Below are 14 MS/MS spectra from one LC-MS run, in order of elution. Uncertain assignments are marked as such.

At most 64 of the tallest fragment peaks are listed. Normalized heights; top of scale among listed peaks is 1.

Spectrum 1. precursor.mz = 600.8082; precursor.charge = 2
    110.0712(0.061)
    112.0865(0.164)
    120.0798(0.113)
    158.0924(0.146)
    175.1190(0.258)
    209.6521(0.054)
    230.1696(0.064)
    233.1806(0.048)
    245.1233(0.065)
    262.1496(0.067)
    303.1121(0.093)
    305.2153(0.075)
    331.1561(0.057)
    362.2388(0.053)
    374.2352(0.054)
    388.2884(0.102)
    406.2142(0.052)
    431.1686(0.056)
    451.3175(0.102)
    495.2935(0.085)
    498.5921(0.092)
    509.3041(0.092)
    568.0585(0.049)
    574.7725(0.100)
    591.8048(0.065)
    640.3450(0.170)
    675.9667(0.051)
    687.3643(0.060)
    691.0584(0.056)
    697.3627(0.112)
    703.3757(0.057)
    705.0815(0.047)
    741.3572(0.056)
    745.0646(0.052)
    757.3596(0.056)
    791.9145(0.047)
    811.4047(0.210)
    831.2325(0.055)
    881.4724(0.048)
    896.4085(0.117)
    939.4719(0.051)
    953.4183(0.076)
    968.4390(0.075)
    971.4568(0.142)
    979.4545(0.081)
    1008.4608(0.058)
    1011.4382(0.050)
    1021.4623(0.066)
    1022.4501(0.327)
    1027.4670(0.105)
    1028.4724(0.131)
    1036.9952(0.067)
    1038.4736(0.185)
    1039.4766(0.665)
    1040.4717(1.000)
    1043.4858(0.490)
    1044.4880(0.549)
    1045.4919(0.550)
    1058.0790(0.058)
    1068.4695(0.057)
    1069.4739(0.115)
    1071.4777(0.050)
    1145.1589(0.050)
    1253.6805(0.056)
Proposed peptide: (tmtpro)-GFMGNQSR
Confidence in the match: confident, 99%
Explained peaks:
175.1190	y1
262.1496	y2
362.2388	b1
509.3041	b2
640.3450	b3
697.3627	b4
811.4047	b5
939.4719	b6
158.0924	y1-NH3
245.1233	y2-NH3
591.8048	p-H2O(2+)
112.0865	Imm-R-NH3
120.0798	Imm-F
305.2153	cleaved tag

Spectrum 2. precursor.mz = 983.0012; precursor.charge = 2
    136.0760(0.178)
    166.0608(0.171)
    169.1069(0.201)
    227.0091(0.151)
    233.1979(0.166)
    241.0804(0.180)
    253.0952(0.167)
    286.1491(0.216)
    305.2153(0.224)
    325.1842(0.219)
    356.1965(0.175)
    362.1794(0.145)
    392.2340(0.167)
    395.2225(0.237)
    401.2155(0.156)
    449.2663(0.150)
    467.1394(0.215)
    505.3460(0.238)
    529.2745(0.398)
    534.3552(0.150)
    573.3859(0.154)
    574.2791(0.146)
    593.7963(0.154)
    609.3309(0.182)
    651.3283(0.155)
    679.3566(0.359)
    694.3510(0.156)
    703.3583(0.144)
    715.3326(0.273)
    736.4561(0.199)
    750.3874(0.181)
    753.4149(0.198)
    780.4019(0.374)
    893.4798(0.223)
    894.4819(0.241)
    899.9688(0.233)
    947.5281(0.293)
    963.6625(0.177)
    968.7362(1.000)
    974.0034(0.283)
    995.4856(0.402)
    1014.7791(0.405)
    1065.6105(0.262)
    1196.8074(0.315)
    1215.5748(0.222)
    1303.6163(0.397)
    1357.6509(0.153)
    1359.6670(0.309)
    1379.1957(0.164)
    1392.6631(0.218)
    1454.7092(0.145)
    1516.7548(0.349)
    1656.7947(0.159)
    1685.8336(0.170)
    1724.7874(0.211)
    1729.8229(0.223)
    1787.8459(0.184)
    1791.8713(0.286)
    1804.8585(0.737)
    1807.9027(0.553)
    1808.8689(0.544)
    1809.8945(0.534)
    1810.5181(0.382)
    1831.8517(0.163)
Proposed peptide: (tmtpro)-GSITSGYSQSSQVFGR
Confidence in the match: possible, 45%
Alternatives: other [possible, 55%]
Explained peaks:
780.4019	y7
995.4856	y9
1215.5748	y11
1516.7548	y14
449.2663	b2
1359.6670	b11
362.1794	y3-NH3
534.3552	a3
974.0034	p-H2O(2+)
136.0760	Imm-Y
305.2153	cleaved tag

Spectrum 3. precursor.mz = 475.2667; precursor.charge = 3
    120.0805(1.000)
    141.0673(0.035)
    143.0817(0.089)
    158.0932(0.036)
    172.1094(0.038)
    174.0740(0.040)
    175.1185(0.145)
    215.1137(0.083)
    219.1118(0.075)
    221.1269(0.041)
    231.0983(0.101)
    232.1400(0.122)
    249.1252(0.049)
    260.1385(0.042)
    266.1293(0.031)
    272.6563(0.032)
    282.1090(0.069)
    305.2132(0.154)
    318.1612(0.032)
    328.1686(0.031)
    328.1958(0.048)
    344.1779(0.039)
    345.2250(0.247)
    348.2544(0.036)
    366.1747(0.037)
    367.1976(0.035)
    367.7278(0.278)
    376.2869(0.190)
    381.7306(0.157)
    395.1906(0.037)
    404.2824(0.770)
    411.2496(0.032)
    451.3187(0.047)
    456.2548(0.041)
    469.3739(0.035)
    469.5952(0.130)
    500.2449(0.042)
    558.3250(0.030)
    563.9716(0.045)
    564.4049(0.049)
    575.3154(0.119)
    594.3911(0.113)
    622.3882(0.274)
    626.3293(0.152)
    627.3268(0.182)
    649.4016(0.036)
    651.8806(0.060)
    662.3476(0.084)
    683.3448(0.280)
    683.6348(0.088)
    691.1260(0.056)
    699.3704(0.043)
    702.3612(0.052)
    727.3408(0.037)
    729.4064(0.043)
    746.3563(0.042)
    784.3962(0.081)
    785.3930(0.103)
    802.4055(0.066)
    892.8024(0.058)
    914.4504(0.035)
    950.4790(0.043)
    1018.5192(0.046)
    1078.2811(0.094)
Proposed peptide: (tmtpro)-VAFT(-h2o)GSTEIGR
Confidence in the match: likely, 80%
Alternatives: (tmtpro)-VAFTGS(-h2o)TEIGR [unlikely, 5%]; other [unlikely, 15%]
The doubt is over which residue is modified.
Explained peaks for the leading candidate:
175.1185	y1
232.1400	y2
345.2250	y3
575.3154	y5
662.3476	y6
802.4055	y8
404.2824	b1
622.3882	b3
158.0932	y1-NH3
215.1137	y2-NH3
328.1958	y3-NH3
456.2548	y4-H2O
784.3962	y8-H2O
376.2869	a1
594.3911	a3
469.5952	p-NH3(3+)
141.0673	int(T(-h2o)G)
219.1118	int(AF)
231.0983	int(TE)
120.0805	Imm-F
305.2132	cleaved tag

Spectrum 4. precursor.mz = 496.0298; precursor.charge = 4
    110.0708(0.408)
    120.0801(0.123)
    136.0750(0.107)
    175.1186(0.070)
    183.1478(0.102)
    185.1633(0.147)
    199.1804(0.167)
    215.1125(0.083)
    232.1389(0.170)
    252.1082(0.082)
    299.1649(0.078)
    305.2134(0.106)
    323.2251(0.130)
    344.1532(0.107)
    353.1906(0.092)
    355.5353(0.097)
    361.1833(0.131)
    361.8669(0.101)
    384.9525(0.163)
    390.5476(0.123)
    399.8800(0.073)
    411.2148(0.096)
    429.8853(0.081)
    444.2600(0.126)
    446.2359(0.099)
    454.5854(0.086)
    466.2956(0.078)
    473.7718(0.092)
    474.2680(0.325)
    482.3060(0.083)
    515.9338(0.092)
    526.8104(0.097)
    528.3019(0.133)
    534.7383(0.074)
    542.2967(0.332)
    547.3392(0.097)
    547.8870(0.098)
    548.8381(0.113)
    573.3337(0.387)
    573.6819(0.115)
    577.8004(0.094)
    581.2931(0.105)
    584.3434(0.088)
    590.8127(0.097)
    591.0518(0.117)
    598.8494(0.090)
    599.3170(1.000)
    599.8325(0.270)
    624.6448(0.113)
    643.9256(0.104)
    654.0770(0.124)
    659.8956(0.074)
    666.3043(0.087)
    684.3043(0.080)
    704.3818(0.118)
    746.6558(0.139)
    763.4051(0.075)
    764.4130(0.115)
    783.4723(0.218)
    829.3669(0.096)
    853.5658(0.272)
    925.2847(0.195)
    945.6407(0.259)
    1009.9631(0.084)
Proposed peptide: (tmtpro)-LEVHYHNPLVIEGR picked at isotope +1
Confidence in the match: confident, 99%
Explained peaks:
175.1186	y1
232.1389	y2
361.1833	y3
474.2680	y4
573.3337	y5
547.3392	b2
783.4723	b4
473.7718	b5(2+)
542.2967	b6(2+)
361.8669	b6(3+)
599.3170	b7(2+)
399.8800	b7(3+)
704.3818	b9(2+)
215.1125	y2-NH3
344.1532	y3-NH3
590.8127	b7-NH3(2+)
252.1082	int(HN)
110.0708	Imm-H
136.0750	Imm-Y
305.2134	cleaved tag

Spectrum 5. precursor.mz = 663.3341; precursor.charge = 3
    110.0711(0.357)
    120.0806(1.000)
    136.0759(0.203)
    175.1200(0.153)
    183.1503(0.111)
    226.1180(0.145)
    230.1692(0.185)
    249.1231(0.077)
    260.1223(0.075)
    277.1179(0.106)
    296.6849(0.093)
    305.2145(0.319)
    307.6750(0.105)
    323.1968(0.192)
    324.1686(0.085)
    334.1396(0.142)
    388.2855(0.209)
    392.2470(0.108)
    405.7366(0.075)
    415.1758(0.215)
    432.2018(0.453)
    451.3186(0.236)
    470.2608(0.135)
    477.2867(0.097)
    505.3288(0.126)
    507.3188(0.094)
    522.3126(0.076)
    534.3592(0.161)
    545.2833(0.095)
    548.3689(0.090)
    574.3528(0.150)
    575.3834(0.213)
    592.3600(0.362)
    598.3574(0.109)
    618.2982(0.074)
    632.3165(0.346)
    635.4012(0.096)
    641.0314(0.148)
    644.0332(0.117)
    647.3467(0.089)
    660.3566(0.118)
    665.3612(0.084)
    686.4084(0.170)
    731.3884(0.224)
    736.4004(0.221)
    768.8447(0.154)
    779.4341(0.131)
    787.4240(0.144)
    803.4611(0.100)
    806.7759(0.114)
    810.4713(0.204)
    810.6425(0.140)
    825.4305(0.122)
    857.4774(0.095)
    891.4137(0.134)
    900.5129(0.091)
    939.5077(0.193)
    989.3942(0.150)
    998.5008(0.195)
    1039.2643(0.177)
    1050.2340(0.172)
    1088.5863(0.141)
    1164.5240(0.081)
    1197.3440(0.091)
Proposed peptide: (tmtpro)-SISAFEGTC(cam)VSIPC(cam)R
Confidence in the match: confident, 99%
Explained peaks:
175.1200	y1
432.2018	y3
545.2833	y4
632.3165	y5
731.3884	y6
891.4137	y7
392.2470	b1
505.3288	b2
592.3600	b3
810.4713	b5
939.5077	b6
415.1758	y3-NH3
574.3528	b3-H2O
334.1396	int(FEG)
120.0806	Imm-F
305.2145	cleaved tag

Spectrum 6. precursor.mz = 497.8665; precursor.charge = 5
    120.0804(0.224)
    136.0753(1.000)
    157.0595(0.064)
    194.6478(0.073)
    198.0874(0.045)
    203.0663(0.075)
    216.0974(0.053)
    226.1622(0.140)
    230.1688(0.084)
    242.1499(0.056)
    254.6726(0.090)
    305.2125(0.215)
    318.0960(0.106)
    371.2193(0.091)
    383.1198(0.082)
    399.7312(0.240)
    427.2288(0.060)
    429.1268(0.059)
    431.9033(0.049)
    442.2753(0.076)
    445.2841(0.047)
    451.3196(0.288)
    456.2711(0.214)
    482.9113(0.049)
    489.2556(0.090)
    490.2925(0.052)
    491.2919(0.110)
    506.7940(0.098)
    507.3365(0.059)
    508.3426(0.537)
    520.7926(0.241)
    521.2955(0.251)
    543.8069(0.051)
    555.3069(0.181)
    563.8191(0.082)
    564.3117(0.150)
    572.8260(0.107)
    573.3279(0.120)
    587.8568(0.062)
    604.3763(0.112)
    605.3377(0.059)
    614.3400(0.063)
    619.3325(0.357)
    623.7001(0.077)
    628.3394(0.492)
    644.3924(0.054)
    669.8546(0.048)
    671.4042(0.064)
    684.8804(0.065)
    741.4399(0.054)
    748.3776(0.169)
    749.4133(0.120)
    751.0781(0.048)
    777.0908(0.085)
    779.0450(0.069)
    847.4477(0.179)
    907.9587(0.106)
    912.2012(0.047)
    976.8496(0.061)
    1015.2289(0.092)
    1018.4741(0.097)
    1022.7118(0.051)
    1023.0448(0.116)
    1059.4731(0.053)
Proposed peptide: (tmtpro)-WLHGLESQIQSDDYGK(tmtpro) picked at isotope +1
Confidence in the match: confident, 99%
Explained peaks:
451.3196	y1
226.1622	y1(2+)
508.3426	y2
254.6726	y2(2+)
671.4042	y3
491.2919	b1
604.3763	b2
741.4399	b3
371.2193	b3(2+)
399.7312	b4(2+)
456.2711	b5(2+)
520.7926	b6(2+)
564.3117	b7(2+)
628.3394	b8(2+)
684.8804	b9(2+)
555.3069	b7-H2O(2+)
619.3325	b8-H2O(2+)
198.0874	int(SQ-H2O)
203.0663	int(SD)
216.0974	int(SQ)
242.1499	int(QI)
136.0753	Imm-Y
305.2125	cleaved tag
521.2955	b6(2+) M+1

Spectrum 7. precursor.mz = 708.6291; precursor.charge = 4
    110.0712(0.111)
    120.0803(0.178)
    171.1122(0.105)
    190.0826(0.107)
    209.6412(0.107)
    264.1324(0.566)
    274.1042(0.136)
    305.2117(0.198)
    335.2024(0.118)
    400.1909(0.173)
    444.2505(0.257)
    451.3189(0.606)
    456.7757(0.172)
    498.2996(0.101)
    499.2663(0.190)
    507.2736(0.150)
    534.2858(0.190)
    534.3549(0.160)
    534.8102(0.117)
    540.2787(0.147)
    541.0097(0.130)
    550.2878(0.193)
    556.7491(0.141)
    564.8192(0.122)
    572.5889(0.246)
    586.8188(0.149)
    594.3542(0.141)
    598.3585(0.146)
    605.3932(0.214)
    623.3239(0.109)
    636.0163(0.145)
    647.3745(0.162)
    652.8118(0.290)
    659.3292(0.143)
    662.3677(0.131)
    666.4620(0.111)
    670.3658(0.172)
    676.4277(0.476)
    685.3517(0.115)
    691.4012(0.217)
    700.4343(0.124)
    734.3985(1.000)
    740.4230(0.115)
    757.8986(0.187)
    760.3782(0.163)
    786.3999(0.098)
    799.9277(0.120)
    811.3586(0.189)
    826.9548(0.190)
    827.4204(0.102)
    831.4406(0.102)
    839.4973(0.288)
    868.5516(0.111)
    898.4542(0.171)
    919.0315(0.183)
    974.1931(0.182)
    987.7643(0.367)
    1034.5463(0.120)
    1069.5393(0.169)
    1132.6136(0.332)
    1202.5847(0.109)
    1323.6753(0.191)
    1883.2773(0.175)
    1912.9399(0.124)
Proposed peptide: (tmtpro)-NDLSPTTVMSEGARN(deam)IVAAM(ox)K(tmtpro) picked at isotope +1
Confidence in the match: probable, 90%
Explained peaks:
451.3189	y1
598.3585	y2
335.2024	y3(2+)
740.4230	y4
839.4973	y5
534.2858	b2
647.3745	b3
734.3985	b4
831.4406	b5
1132.6136	b8
534.3549	y2-CH4SO
605.3932	y3-CH4SO
676.4277	y4-CH4SO
274.1042	int(SEG)
400.1909	int(GARN(deam))
305.2117	cleaved tag

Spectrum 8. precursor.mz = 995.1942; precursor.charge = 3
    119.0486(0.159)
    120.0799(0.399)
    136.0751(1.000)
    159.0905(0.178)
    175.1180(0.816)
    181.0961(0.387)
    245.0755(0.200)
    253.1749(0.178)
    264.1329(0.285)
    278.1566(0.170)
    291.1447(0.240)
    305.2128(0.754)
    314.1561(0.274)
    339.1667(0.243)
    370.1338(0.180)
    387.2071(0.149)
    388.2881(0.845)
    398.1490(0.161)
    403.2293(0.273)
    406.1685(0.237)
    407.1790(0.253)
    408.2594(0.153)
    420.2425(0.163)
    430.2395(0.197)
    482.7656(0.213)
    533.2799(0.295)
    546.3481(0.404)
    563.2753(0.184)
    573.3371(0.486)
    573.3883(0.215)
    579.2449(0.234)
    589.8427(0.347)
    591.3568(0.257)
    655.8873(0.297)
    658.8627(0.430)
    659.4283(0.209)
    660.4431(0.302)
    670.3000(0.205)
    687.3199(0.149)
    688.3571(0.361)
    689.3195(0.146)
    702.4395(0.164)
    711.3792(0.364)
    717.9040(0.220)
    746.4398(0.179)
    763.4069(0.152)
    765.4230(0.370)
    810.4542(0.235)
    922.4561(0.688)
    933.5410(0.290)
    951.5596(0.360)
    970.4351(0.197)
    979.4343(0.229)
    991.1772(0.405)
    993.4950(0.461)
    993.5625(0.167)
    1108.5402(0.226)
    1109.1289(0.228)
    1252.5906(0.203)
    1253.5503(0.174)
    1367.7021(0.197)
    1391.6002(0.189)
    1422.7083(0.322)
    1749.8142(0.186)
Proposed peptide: YQNLK(tmtpro)PIGSGAQGIVC(cam)AAYDAVLDR
Confidence in the match: probable, 90%
Explained peaks:
175.1180	y1
403.2293	y3
573.3371	y5
688.3571	y6
922.4561	y8
993.4950	y9
1252.5906	y11
1422.7083	y13
406.1685	b3
951.5596	b5
933.5410	b5-H2O
264.1329	a2
136.0751	Imm-Y
305.2128	cleaved tag

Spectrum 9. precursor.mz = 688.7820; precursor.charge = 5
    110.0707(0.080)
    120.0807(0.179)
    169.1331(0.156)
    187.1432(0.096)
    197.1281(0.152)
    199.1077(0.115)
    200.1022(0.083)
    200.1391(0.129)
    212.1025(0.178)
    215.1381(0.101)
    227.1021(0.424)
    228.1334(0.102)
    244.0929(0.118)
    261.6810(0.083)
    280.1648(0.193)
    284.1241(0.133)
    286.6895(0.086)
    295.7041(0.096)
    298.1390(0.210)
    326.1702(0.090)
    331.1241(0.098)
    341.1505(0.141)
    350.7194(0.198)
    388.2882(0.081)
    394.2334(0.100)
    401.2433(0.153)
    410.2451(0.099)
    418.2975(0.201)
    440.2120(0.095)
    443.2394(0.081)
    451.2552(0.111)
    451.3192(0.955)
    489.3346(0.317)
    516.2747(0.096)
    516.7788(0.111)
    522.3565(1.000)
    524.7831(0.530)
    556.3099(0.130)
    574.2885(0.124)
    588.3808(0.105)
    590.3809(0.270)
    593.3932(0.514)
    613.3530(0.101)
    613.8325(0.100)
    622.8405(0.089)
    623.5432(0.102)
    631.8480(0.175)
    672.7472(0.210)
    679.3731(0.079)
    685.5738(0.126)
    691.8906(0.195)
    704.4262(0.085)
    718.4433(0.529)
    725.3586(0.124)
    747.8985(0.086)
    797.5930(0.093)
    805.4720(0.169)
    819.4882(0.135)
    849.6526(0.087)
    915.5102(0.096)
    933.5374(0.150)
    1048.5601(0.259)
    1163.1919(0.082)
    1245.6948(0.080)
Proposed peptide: (tmtpro)-LATQSNEITIPVTFESRAQ(deam)LGGPEAAK(tmtpro) picked at isotope +2
Confidence in the match: likely, 75%
Alternatives: (tmtpro)-LATQSNEITIPVTFESRAQLGGPEAAK(tmtpro) picked at isotope +3 [unlikely, 15%]
A deamidated peptide is hard to tell from a heavier isotope of the unmodified one.
Explained peaks for the leading candidate:
451.3192	y1
522.3565	y2
261.6810	y2(2+)
593.3932	y3
819.4882	y5
410.2451	y5(2+)
933.5374	y7
418.2975	b1
489.3346	b2
590.3809	b3
718.4433	b4
805.4720	b5
1048.5601	b7
704.4262	y4-H2O
401.2433	y5-H2O(2+)
169.1331	int(PV-CO)
187.1432	int(IT-CO)
197.1281	int(PV)
199.1077	int(PE-CO)
212.1025	int(GGP)
215.1381	int(IT)
227.1021	int(PE)
228.1334	int(LGG)
244.0929	int(NE)
284.1241	int(GPE)
298.1390	int(PEA)
331.1241	int(SNE)
574.2885	int(PVTFE)
120.0807	Imm-F

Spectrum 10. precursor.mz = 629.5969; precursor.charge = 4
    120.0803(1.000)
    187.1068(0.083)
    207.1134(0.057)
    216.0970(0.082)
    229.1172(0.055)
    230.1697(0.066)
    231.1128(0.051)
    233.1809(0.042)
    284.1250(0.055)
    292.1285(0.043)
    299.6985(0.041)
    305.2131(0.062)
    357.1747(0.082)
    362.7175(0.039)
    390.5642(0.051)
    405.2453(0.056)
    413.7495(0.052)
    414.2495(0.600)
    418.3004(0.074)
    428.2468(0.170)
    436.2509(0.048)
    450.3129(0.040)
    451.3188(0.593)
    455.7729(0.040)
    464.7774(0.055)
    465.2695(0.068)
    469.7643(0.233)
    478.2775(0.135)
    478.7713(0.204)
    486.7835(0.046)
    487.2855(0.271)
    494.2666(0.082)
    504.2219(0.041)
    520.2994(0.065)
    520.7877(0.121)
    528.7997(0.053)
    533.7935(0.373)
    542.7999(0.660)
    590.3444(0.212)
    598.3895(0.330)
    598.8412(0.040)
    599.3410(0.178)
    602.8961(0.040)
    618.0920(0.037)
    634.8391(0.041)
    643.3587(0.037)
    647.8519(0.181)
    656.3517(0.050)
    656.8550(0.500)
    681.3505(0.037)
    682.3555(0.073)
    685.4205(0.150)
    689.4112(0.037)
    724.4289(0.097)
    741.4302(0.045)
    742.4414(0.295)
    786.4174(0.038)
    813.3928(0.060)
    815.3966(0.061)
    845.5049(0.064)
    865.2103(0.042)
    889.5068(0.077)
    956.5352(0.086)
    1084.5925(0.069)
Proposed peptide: (tmtpro)-LGDVS(-h2o)PTQIDVSQFGSFK(tmtpro)
Confidence in the match: likely, 70%
Alternatives: (tmtpro)-LGDVSPT(-h2o)QIDVSQFGSFK(tmtpro) [unlikely, 15%]
The doubt is over which residue is modified.
Explained peaks for the leading candidate:
451.3188	y1
598.3895	y2
299.6985	y2(2+)
685.4205	y3
742.4414	y4
889.5068	y5
418.3004	b1
590.3444	b3
689.4112	b4
956.5352	b7
1084.5925	b8
724.4289	y4-H2O
362.7175	y4-H2O(2+)
436.2509	y5-H2O(2+)
284.1250	int(DVS(-h2o))
292.1285	int(FGS)
357.1747	int(QID)
120.0803	Imm-F
305.2131	cleaved tag

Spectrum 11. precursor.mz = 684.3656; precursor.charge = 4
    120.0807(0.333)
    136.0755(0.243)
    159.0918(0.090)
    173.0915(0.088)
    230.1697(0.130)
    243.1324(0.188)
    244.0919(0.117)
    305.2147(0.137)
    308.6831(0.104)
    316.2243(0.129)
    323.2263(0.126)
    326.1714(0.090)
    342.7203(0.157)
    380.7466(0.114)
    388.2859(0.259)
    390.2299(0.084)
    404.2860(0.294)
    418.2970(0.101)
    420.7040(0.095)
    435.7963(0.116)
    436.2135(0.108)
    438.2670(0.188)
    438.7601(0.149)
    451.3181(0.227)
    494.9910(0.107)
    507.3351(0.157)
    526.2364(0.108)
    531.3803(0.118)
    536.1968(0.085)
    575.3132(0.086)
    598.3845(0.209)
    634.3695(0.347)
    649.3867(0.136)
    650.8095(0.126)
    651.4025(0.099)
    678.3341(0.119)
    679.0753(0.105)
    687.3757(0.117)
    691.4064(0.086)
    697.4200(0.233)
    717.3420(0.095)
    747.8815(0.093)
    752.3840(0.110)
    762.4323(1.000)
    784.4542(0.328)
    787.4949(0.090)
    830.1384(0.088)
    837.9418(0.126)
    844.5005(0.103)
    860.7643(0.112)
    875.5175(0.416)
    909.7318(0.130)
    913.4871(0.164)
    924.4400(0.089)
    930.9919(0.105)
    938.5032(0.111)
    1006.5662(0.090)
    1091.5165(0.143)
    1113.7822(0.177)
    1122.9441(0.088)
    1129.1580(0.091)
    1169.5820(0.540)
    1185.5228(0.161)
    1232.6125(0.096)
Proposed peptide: (tmtpro)-VTEQLIEAISNGDFESYT(-h2o)K(tmtpro)
Confidence in the match: probable, 85%
Alternatives: other [unlikely, 15%]
Explained peaks:
451.3181	y1
697.4200	y3
784.4542	y4
913.4871	y5
1232.6125	y8
717.3420	y10(2+)
404.2860	b1
634.3695	b3
762.4323	b4
875.5175	b5
120.0807	Imm-F
136.0755	Imm-Y
305.2147	cleaved tag

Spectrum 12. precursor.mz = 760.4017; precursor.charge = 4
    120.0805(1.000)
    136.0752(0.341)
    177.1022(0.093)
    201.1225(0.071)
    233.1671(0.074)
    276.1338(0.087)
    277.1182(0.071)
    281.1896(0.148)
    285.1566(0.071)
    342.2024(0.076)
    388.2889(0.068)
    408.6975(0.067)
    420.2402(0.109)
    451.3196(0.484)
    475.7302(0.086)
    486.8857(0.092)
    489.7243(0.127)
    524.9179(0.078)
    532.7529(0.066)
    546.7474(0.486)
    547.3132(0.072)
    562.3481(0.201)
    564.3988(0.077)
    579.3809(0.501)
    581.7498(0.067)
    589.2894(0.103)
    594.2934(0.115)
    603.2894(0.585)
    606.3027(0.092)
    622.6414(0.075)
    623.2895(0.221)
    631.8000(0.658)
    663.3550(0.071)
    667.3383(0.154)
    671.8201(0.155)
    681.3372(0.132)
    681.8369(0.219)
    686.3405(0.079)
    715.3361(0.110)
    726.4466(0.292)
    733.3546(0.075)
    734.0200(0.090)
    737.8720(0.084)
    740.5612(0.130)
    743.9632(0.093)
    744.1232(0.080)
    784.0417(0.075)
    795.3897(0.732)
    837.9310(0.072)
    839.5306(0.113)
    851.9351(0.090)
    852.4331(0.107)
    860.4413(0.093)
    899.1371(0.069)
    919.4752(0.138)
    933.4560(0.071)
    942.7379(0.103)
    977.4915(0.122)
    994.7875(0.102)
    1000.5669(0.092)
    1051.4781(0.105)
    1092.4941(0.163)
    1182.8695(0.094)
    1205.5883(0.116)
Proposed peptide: (tmtpro)-DHEEYNIGVLDIYGFEIFQK(tmtpro) picked at isotope +1
Confidence in the match: confident, 99%
Explained peaks:
451.3196	y1
579.3809	y2
726.4466	y3
839.5306	y4
420.2402	b1
686.3405	b3
489.7243	b5(2+)
1092.4941	b6
546.7474	b6(2+)
1205.5883	b7
603.2894	b7(2+)
631.8000	b8(2+)
681.3372	b9(2+)
737.8720	b10(2+)
795.3897	b11(2+)
851.9351	b12(2+)
933.4560	b13(2+)
562.3481	y2-NH3
594.2934	b7-H2O(2+)
623.2895	b8-NH3(2+)
276.1338	int(FQ)
277.1182	int(FE)
285.1566	int(NIG)
342.2024	int(LDI)
120.0805	Imm-F
136.0752	Imm-Y
681.8369	b9(2+) M+1
852.4331	b12(2+) M+1

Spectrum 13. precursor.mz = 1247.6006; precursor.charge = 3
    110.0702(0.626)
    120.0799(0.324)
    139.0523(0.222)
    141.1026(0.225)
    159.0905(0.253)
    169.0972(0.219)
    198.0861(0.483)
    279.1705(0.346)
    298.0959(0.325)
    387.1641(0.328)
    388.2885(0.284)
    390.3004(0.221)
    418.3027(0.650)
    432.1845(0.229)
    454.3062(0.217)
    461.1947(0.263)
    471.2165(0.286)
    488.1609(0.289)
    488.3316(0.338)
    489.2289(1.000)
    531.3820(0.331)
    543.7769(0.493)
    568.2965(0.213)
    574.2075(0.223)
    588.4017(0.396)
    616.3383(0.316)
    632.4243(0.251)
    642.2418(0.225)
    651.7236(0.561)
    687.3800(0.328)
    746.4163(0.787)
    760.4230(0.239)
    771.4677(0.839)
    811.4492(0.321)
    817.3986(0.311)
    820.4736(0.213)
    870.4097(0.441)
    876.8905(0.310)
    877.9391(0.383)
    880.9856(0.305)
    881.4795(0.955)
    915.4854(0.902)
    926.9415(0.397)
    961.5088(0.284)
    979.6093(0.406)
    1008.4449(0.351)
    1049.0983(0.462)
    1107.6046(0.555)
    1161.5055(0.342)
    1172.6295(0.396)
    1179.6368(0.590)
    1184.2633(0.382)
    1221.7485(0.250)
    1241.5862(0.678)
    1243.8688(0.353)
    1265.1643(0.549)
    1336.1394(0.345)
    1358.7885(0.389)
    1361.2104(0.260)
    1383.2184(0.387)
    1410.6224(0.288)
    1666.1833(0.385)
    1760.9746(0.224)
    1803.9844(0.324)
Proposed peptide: (tmtpro)-LITSFLELHC(cam)LESPTELSQSSDSEAGDPASQS picked at isotope +1
Confidence in the match: probable, 85%
Alternatives: other [unlikely, 15%]
Explained peaks:
489.2289	y5
418.3027	b1
531.3820	b2
632.4243	b3
979.6093	b6
1221.7485	b8
1358.7885	b9
1760.9746	b12
880.9856	b12(2+)
471.2165	y5-H2O
915.4854	b13-H2O(2+)
390.3004	a1
1241.5862	p-NH3(3+)
110.0702	Imm-H
120.0799	Imm-F
881.4795	b12(2+) M+1

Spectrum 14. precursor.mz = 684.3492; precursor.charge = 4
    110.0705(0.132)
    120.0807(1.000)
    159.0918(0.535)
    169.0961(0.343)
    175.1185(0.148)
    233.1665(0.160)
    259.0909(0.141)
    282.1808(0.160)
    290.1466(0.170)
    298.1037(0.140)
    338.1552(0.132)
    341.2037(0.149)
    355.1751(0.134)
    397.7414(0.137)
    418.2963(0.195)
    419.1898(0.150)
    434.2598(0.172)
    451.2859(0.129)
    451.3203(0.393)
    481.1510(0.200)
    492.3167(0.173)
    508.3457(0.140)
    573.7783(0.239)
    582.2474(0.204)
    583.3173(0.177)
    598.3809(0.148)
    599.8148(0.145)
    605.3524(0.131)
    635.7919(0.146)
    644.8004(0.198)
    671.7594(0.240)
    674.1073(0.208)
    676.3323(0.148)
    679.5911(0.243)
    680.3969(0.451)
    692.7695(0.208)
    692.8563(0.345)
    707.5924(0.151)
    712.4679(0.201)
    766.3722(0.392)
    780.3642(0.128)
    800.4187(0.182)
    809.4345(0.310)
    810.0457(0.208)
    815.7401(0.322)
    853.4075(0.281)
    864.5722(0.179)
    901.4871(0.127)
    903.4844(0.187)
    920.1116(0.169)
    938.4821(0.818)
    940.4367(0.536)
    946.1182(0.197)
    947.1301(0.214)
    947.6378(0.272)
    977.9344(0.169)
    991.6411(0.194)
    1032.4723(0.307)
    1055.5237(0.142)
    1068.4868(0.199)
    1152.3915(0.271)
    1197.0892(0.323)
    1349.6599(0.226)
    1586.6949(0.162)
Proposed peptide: (tmtpro)-EFVEEFIWPAIQSSALYEDR picked at isotope +1
Confidence in the match: confident, 99%
Explained peaks:
175.1185	y1
290.1466	y2
419.1898	y3
582.2474	y4
766.3722	y6
853.4075	y7
940.4367	y8
1068.4868	y9
1349.6599	y12
434.2598	b1
680.3969	b3
809.4345	b4
938.4821	b5
679.5911	p-H2O(4+)
282.1808	int(PAI)
355.1751	int(WPA)
120.0807	Imm-F
159.0918	Imm-W

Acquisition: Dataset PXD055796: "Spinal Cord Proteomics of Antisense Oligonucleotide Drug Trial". Sampled organism(s): Homo sapiens. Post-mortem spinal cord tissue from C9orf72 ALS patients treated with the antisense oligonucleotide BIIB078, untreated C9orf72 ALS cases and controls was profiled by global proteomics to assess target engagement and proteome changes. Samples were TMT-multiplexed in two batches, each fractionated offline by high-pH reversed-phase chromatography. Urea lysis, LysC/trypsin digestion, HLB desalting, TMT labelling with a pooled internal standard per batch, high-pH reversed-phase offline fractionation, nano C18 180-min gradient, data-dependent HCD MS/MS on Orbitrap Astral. Conditions of this sample: run type: fraction series; material: spinal cord tissue; extract: high-pH reversed-phase peptide fraction; fraction: 87. The peptides result from digestion with trypsin. Run on Orbitrap Astral, fragmented with HCD.